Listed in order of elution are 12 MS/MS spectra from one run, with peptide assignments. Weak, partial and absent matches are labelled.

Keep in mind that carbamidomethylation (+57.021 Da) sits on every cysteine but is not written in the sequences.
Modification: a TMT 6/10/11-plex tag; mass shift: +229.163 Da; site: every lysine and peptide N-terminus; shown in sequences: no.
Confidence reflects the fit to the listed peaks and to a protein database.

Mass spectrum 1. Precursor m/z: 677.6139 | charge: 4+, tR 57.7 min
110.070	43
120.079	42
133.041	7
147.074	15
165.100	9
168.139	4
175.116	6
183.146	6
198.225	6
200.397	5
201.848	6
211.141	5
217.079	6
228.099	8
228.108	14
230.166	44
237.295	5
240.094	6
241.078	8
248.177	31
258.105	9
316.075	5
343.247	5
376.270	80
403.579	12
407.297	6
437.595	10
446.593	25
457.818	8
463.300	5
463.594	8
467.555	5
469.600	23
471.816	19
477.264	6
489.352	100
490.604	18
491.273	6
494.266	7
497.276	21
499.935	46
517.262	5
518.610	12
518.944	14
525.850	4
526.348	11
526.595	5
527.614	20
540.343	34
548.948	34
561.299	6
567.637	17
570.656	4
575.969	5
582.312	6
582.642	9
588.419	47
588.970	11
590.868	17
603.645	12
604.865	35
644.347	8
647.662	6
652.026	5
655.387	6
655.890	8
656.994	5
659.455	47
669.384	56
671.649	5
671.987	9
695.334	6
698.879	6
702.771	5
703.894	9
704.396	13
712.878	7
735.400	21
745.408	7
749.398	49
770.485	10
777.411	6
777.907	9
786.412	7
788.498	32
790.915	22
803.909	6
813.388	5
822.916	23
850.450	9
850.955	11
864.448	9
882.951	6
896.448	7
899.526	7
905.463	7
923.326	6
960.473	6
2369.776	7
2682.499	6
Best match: IIKEHEECM[Oxidation]FQEAVIK
ID confidence: firm, 99%
Molecular formula: C112[13C]12H202N25[15N]3O34S2
Marked peaks: immonium H (110.070), immonium F (120.079), immonium C(cam) (133.041), cleaved tag (230.166), int. QE-H2O (240.094), int. QE (258.105), b1 (343.247), y1 (376.270), b6^3+ (403.579), b3^2+ (407.297), b7^3+ (446.593), b4-NH3^2+ (463.300), b4^2+ (471.816), y2 (489.352), b8^3+ (499.935), b5^2+ (540.343), b9^3+ (548.948), y3 (588.419), b6^2+ (604.865), y4 (659.455), b7^2+ (669.384), b8^2+ (749.398), y5-H2O (770.485), y5 (788.498), b9^2+ (822.916), b10^2+ (896.448), y6-NH3 (899.526), b11^2+ (960.473)

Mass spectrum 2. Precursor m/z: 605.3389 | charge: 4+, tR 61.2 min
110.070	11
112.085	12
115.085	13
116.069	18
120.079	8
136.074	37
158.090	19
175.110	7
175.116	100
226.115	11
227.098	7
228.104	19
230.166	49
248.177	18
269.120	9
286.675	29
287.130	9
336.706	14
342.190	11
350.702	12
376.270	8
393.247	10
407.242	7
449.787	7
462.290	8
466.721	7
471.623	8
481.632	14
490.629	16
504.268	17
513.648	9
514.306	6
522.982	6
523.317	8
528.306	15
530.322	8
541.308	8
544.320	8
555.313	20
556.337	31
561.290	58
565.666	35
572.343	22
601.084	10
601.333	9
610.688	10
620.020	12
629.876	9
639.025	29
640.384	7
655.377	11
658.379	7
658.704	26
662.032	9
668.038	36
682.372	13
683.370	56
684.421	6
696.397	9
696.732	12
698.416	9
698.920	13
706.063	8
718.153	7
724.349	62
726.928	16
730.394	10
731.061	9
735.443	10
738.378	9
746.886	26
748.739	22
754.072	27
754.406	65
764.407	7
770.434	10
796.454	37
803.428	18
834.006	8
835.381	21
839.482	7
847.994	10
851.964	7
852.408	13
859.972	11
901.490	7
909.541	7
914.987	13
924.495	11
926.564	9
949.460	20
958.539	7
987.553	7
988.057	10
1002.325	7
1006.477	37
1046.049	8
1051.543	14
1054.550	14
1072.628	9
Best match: WRQLIEKGPQYGSLER
ID confidence: firm, 99%
Molecular formula: C104[13C]8H178N28[15N]2O29
Marked peaks: immonium R-NH3 (112.085), immonium Y (136.074), y1-NH3 (158.090), y1 (175.116), int. PQ (226.115), cleaved tag (230.166), b2^2+ (286.675), y2-NH3 (287.130), b3-NH3^2+ (342.190), b3^2+ (350.702), b4^2+ (407.242), y8-NH3^2+ (466.721), b7^3+ (471.623), b8^3+ (490.629), y4 (504.268), b9^3+ (522.982), b9^3+ iso1 (523.317), b6^2+ (528.306), int. EKG (544.320), b2-NH3 (555.313), y5 (561.290), b10^3+ (565.666), b2 (572.343), prec-NH3^4+ (601.084), prec-NH3^4+ iso1 (601.333), b11^3+ (620.020), b12^3+ (639.025), int. KGPQ (640.384), b13^3+ (668.038), y10^2+ (682.372), b3-NH3 (683.370), b7-NH3^2+ (698.416), b7-NH3^2+ iso1 (698.920), y6 (724.349), b8-NH3^2+ (726.928), b8^2+ (735.443), y11-NH3^2+ (738.378), y11^2+ (746.886), b15^3+ (748.739), b4-NH3 (796.454), y12^2+ (803.428), y7-NH3 (835.381), b10-NH3^2+ (839.482), b10^2+ (847.994), y7 (852.408), y13^2+ (859.972), b5-NH3 (909.541), y14-H2O^2+ (914.987), b5 (926.564), y8 (949.460), y9 (1006.477)

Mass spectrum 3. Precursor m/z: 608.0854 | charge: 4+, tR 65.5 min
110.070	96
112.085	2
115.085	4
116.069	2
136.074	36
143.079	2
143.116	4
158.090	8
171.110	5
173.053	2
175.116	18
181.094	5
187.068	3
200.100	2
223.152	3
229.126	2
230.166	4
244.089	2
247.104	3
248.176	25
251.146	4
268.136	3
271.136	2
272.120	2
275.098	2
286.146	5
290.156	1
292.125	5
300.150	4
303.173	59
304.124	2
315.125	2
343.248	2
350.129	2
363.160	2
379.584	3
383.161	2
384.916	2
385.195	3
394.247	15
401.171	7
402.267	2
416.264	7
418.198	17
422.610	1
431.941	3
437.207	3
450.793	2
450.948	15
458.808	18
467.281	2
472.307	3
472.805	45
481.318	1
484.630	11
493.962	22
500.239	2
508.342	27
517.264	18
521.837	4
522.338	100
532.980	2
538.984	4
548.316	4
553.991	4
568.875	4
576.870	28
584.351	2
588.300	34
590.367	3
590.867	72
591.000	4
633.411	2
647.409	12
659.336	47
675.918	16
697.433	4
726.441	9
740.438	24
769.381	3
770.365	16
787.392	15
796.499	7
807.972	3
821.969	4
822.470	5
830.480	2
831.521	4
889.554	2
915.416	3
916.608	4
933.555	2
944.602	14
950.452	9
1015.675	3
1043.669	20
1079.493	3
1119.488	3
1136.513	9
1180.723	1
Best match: FISSEHVPMEVIENVIK
ID confidence: speculative, 35%
Marked peaks: immonium H (110.070), y5^2+ (416.264), y6^2+ (472.805), y7^2+ (522.338), y5 (831.521), y6 (944.602), y7 (1043.669)

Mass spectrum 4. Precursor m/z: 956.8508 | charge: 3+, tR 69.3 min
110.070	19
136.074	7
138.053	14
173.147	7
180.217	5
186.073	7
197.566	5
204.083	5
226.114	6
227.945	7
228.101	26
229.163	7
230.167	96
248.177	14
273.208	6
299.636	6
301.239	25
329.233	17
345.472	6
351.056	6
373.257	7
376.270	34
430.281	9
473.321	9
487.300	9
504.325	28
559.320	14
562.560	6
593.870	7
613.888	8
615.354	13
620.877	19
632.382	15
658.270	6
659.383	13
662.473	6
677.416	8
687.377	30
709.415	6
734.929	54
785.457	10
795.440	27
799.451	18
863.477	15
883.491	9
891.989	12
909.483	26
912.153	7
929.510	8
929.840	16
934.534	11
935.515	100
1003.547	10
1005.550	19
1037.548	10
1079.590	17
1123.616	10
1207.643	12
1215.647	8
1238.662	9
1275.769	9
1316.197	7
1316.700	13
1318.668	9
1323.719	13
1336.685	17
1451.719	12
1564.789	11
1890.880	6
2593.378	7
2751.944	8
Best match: VTEQLM[Oxidation]KLDEQGLNYQQK
ID confidence: firm, 99%
Molecular formula: C117[13C]12H213N28[15N]3O39S
Marked peaks: immonium Y (136.074), cleaved tag (230.167), a1 (301.239), b1 (329.233), y1 (376.270), b2 (430.281), y2-NH3 (487.300), y2 (504.325), b3 (559.320), y3-NH3 (615.354), y3 (632.382), a4 (659.383), b4 (687.377), b8^2+ (709.415), y4 (795.440), b6-CH4SO (883.491), y5 (909.483), prec-CH4SO^3+ (935.515), y6-NH3 (1005.550), b14^2+ (1037.548), y7 (1079.590), y8 (1207.643), y9-H2O (1318.668), y9 (1336.685), y10 (1451.719), y11 (1564.789)

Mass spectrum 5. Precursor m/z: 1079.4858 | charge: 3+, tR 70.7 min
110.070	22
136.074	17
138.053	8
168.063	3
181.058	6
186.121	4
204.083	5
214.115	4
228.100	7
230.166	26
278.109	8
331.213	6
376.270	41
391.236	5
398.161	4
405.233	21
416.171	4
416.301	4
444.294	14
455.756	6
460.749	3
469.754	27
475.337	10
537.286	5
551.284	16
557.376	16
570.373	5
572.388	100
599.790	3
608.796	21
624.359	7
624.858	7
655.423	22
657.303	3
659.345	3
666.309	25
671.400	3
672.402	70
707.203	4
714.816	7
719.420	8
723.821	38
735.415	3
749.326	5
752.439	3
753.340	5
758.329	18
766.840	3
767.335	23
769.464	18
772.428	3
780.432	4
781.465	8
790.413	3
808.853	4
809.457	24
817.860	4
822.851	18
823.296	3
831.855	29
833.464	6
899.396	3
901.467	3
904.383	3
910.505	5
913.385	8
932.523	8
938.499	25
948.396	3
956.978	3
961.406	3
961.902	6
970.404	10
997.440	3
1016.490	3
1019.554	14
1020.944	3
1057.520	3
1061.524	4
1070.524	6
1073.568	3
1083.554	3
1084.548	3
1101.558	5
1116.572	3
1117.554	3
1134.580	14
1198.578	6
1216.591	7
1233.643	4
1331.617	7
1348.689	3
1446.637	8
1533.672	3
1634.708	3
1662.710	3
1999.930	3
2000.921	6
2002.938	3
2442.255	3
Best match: TLLDHEYDDDSEYNVDSYNM[Oxidation]PVK
ID confidence: firm, 99%
Molecular formula: C135[13C]8H212N30[15N]2O51S
Marked peaks: immonium H (110.070), immonium Y (136.074), int. NV-CO (186.121), int. NV (214.115), cleaved tag (230.166), int. YN (278.109), b1 (331.213), y1 (376.270), b5^2+ (405.233), int. NVDS (416.171), a2 (416.301), b2 (444.294), b6-H2O^2+ (460.749), b6^2+ (469.754), y2 (475.337), b7^2+ (551.284), b3 (557.376), y3 (572.388), b8-H2O^2+ (599.790), b8^2+ (608.796), y4-CH4SO (655.423), b9-H2O^2+ (657.303), b9^2+ (666.309), b4 (672.402), b10-H2O^2+ (714.816), y4 (719.420), b10^2+ (723.821), b11-H2O^2+ (758.329), b11^2+ (767.335), y5-CH4SO (769.464), a5 (781.465), b5 (809.457), b12-H2O^2+ (822.851), b12^2+ (831.855), y5 (833.464), b13-H2O^2+ (904.383), a6 (910.505), b13^2+ (913.385), y6-CH4SO (932.523), b6 (938.499), b14-H2O^2+ (961.406), b14-NH3^2+ (961.902), b14^2+ (970.404), y7-CH4SO (1019.554), a7 (1073.568), y7 (1083.554), y7 iso1 (1084.548), b7 (1101.558), y8-CH4SO (1134.580), y8 (1198.578), b8 (1216.591), y9-CH4SO (1233.643), b9 (1331.617), b10 (1446.637), b11 (1533.672), a12 (1634.708), b12 (1662.710)

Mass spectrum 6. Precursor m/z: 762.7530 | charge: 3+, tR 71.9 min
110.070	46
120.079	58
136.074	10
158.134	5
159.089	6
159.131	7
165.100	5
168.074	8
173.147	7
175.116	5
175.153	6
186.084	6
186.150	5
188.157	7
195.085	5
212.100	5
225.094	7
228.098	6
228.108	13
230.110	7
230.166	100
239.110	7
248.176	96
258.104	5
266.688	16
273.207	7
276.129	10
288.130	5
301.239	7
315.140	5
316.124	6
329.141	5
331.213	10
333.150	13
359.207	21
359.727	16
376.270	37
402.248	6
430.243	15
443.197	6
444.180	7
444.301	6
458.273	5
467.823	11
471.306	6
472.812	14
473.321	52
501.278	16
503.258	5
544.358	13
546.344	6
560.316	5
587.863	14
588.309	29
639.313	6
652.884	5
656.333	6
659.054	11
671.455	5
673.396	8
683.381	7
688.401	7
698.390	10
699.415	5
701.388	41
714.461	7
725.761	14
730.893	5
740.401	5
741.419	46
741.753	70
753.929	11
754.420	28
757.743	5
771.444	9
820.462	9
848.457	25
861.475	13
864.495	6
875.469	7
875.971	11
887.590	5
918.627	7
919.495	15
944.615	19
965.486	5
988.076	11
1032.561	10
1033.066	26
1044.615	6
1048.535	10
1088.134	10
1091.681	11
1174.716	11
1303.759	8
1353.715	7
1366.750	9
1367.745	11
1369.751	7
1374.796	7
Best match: EAASLFAEM[Oxidation]FGGKPK
ID confidence: firm, 99%
Molecular formula: C96[13C]12H171N20[15N]3O28S
Marked peaks: immonium F (120.079), int. AAS-H2O (212.100), int. AAS (230.110), cleaved tag (230.166), a1 (331.213), b1 (359.207), y1 (376.270), a2 (402.248), b2 (430.243), y4^2+ (444.301), y5^2+ (472.812), y2 (473.321), b3 (501.278), y6^2+ (546.344), a4 (560.316), b4 (588.309), a5 (673.396), b5-H2O (683.381), b5 (701.388), prec-CH4SO^3+ (741.419), prec-CH4SO^3+ iso1 (741.753), a6 (820.462), b6 (848.457), y4 (887.590), b7 (919.495), y5 (944.615), b8 (1048.535), y6 (1091.681), y7-CH4SO (1174.716), y8-CH4SO (1303.759), y8 (1367.745), y9-CH4SO (1374.796)

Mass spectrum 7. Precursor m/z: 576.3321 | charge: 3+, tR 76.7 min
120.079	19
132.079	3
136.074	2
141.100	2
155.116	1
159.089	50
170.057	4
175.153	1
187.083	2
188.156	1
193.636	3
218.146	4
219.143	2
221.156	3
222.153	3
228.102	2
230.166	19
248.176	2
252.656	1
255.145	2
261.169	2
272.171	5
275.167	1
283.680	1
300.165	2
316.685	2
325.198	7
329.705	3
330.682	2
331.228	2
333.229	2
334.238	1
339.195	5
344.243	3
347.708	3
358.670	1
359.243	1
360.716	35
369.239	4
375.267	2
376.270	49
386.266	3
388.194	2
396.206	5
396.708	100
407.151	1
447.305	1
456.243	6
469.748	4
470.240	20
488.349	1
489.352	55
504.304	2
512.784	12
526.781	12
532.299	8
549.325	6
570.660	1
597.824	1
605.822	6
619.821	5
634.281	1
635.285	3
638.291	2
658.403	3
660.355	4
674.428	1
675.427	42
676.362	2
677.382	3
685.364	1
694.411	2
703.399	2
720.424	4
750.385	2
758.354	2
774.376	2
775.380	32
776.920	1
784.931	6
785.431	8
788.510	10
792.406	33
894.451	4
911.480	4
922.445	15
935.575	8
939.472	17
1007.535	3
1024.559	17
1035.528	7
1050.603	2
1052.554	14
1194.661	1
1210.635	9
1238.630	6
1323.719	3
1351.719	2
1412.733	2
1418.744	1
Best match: RYQDFLWLK
ID confidence: firm, 99%
Molecular formula: C78[13C]8H129N17[15N]2O18
Marked peaks: immonium F (120.079), immonium Y (136.074), immonium W (159.089), b1^2+ (193.636), cleaved tag (230.166), int. LW-CO (272.171), b2^2+ (275.167), int. LW (300.165), y3-NH3^2+ (329.705), b3-NH3^2+ (330.682), b3^2+ (339.195), y1-NH3 (359.243), y1 (376.270), b1 (386.266), b4-NH3^2+ (388.194), b4^2+ (396.708), int. YQD (407.151), b5^2+ (470.240), y2 (489.352), b6^2+ (526.781), b2-NH3 (532.299), b2 (549.325), prec-NH3^3+ (570.660), b7^2+ (619.821), y3-NH3 (658.403), b3-NH3 (660.355), y3 (675.427), b8^2+ (676.362), b3 (677.382), b4-NH3 (775.380), y4 (788.510), b4 (792.406), a5 (911.480), b5-NH3 (922.445), y5 (935.575), b5 (939.472), a6 (1024.559), b6-NH3 (1035.528), y6 (1050.603), b6 (1052.554), a7 (1210.635), b7 (1238.630), y8-H2O (1323.719), b8 (1351.719)

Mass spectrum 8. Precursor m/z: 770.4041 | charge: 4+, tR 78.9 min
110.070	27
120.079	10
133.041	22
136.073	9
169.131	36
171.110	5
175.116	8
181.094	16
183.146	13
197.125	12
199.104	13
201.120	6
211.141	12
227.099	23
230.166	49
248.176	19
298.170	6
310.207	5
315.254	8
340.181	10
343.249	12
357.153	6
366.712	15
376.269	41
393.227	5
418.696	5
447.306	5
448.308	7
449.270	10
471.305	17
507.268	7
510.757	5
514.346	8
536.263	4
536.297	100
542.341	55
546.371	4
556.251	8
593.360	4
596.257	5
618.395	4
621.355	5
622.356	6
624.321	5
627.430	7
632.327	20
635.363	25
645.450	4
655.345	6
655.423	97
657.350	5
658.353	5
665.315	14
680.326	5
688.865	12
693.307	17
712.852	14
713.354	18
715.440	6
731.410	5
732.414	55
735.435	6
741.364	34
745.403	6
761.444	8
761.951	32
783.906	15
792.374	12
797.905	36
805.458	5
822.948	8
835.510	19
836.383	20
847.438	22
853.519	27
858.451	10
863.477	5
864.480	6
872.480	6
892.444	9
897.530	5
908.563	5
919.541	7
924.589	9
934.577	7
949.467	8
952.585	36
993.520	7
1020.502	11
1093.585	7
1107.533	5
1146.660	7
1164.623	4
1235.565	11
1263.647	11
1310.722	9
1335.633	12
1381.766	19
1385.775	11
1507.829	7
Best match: IQALPTVPVTEEHVGSGLECPVCK
ID confidence: firm, 99%
Molecular formula: C129[13C]8H226N32[15N]2O41S2
Marked peaks: immonium H (110.070), immonium C(cam) (133.041), int. VP-CO (169.131), int. GL (171.110), int. PT-H2O (181.094), int. LP-CO (183.146), int. VP (197.125), int. PT (199.104), int. TV (201.120), int. LP (211.141), cleaved tag (230.166), int. PTV (298.170), a1 (315.254), b1 (343.249), int. CPV (357.153), y4^2+ (366.712), y1 (376.269), b2 (471.305), a3 (514.346), y2 (536.297), b3 (542.341), int. PVTEE (556.251), a4 (627.430), y3 (635.363), b4 (655.423), int. PVTEEH (693.307), y4 (732.414), b13^2+ (822.948), b6-H2O (835.510), b6 (853.519), b14-H2O^2+ (863.477), b14^2+ (872.480), y5 (892.444), a7 (924.589), b7-H2O (934.577), b7 (952.585), b22-NH3^2+ (1263.647), y10 (1335.633), b12 (1507.829)

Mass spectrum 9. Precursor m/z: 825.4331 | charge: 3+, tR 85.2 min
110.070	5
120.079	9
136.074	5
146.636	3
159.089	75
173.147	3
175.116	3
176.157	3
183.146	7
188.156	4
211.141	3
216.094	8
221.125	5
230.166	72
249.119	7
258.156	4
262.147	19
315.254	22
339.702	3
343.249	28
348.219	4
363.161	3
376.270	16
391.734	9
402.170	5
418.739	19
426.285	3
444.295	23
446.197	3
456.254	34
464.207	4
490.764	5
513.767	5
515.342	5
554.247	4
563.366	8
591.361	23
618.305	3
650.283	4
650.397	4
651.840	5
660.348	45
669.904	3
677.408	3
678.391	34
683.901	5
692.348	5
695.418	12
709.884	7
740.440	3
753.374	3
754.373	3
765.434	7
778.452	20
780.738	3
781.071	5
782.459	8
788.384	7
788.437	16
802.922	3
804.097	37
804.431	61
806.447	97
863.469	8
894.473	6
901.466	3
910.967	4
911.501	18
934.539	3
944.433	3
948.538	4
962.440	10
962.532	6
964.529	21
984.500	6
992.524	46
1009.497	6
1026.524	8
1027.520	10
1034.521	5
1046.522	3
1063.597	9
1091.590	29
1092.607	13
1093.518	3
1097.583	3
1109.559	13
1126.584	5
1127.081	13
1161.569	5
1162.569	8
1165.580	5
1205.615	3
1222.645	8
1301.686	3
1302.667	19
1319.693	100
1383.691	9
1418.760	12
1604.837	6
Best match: ITFSQWVPLM[Oxidation]DESYRK
ID confidence: firm, 99%
Molecular formula: C108[13C]8H178N24[15N]2O31S
Marked peaks: immonium F (120.079), immonium Y (136.074), immonium W (159.089), int. PL-CO (183.146), int. PL (211.141), int. SQ (216.094), int. TF-CO (221.125), cleaved tag (230.166), int. TF (249.119), a1 (315.254), y3-NH3^2+ (339.702), b1 (343.249), y3^2+ (348.219), int. FSQ (363.161), y1 (376.270), y4^2+ (391.734), int. SQW (402.170), b2-H2O (426.285), b2 (444.295), y5^2+ (456.254), int. TFSQ (464.207), y6^2+ (513.767), y2-NH3 (515.342), a3 (563.366), b3 (591.361), a4 (650.397), y9-CH4SO^2+ (660.348), b4 (678.391), y9^2+ (692.348), y4-NH3 (765.434), a5 (778.452), y4 (782.459), b5-H2O (788.437), prec-CH4SO^3+ (804.097), prec-CH4SO^3+ iso1 (804.431), b5 (806.447), y5-NH3 (894.473), y5 (911.501), a6 (964.529), b6 (992.524), y6-NH3 (1009.497), y6 (1026.524), y6 iso1 (1027.520), a7 (1063.597), b7 (1091.590), y7-CH4SO (1109.559), y8-CH4SO (1222.645), y9-CH4SO (1319.693), y9 (1383.691), y10-CH4SO (1418.760), y11-CH4SO (1604.837)

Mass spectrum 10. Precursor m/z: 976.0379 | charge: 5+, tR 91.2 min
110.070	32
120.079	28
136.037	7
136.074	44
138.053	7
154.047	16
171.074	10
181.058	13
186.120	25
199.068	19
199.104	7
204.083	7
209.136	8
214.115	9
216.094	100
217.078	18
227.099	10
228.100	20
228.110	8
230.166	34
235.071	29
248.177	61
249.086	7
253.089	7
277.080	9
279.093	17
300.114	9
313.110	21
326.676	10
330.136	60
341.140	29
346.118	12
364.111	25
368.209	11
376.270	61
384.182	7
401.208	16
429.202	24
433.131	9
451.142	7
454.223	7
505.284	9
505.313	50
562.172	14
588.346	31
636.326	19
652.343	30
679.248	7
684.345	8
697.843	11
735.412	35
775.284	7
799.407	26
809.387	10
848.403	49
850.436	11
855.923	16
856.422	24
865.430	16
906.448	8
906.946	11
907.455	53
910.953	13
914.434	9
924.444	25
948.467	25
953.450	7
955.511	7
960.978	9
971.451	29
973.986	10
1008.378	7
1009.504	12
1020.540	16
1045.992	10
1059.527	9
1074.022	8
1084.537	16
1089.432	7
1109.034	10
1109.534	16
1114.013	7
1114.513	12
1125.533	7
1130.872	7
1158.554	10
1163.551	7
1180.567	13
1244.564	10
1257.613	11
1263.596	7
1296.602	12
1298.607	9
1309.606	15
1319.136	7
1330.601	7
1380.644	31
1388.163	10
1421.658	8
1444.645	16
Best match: SQNVSM[Oxidation]ESEVYDTPENIVHGSGSQLFDHVAECLGDFM[Oxidation]EK
ID confidence: tentative, 60%
Marked peaks: immonium H (110.070), immonium F (120.079), immonium Y (136.074), cleaved tag (230.166), y3^2+ (326.676), int. PEN (341.140), int. ESE (346.118), int. SM[Oxidation]E (364.111), y1 (376.270), int. QNVS (429.202), int. SM[Oxidation]ES (451.142), int. PENI (454.223), y2 (505.313), y3-CH4SO (588.346), y3 (652.343), y4-CH4SO (735.412), y4 (799.407), y5-CH4SO (850.436), y6-CH4SO (907.455), y5 (914.434), y6-H2O (953.450), y6 (971.451), y7-CH4SO (1020.540), y7 (1084.537), y8-CH4SO (1180.567), y8 (1244.564), y9-CH4SO (1309.606), y10-CH4SO (1380.644), y10 (1444.645)

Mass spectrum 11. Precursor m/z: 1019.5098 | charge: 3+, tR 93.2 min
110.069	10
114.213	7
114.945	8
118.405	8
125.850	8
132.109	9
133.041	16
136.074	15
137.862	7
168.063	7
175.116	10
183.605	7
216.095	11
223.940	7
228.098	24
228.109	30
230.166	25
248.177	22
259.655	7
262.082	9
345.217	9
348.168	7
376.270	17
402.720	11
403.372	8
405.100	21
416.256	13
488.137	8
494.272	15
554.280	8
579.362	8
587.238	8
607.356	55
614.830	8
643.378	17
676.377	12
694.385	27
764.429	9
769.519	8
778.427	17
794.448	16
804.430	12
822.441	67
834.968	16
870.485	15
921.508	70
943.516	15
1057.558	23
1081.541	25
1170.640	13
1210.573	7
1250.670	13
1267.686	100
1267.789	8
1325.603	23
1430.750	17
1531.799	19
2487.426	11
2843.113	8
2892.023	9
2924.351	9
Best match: TYLSQVCEDTVTYPLNSNVQVAGLR
ID confidence: firm, 99%
Molecular formula: C130[13C]4H215N34[15N]O44S
Marked peaks: immonium C(cam) (133.041), immonium Y (136.074), y1 (175.116), int. SQ (216.095), cleaved tag (230.166), y3 (345.217), int. CED (405.100), y4 (416.256), b2 (494.272), a3 (579.362), b3 (607.356), y6 (643.378), b4-H2O (676.377), b4 (694.385), a5 (794.448), b5-H2O (804.430), b5 (822.441), b6 (921.508), y9 (943.516), y10 (1057.558), b7 (1081.541), y11 (1170.640), b8 (1210.573), y12-NH3 (1250.670), y12 (1267.686), b9 (1325.603), y13 (1430.750), y14 (1531.799)

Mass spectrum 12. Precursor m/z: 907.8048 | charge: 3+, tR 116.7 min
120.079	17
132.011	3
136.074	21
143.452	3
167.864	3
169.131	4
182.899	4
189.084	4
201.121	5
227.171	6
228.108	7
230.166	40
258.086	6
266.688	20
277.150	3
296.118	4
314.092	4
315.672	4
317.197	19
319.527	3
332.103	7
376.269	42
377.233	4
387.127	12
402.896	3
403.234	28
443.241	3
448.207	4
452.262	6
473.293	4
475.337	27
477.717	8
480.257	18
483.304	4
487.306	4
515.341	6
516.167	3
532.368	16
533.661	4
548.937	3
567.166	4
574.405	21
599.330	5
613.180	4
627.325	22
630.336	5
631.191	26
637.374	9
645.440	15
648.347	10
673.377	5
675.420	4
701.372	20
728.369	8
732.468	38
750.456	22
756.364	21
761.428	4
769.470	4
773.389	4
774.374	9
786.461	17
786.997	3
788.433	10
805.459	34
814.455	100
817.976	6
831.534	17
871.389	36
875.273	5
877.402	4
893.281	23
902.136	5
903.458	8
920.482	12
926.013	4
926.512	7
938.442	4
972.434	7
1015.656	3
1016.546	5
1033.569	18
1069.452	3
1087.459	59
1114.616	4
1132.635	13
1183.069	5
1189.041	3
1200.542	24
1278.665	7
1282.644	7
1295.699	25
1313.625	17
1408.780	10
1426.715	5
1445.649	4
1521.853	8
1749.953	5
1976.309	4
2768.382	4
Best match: GPVM[Oxidation]ALPCEEDFDALVSAVVK
ID confidence: firm, 99%
Molecular formula: C115[13C]8H199N25[15N]2O37S2
Marked peaks: immonium F (120.079), cleaved tag (230.166), y1 (376.269), int. PCE (387.127), y2 (475.337), b3 (483.304), int. PCEE (516.167), y3 (574.405), b4 (630.336), int. PCEED (631.191), b5-CH4SO (637.374), y4 (645.440), a5 (673.377), b5 (701.372), y5 (732.468), b6-CH4SO (750.456), a6 (786.461), b6 (814.455), y6 (831.534), prec-NH3^3+ (902.136), y8 (1015.656)
Apparently also in the isolation window: SYFENTDILIYVIDSADRK, 3+, precursor 907.49. Ions: b2 (480.257), y2 (532.368), b3 (627.325), b4 (756.364), y5 (805.459), y6 (920.482), y7 (1033.569), y8 (1132.635), y9 (1295.699), y10 (1408.780), y11 (1521.853)

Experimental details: The specimen is from Mus musculus. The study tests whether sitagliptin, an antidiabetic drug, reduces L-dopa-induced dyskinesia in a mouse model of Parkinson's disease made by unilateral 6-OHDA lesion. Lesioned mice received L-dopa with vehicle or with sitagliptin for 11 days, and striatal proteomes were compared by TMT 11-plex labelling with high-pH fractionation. Recorded for this sample: run type: fraction series; material: striatum; mixed conditions: vehicle + L-dopa and sitagliptin + L-dopa; fraction: fraction 03. The protease here was trypsin. Fragmentation: HCD; instrument: Orbitrap Exploris 240.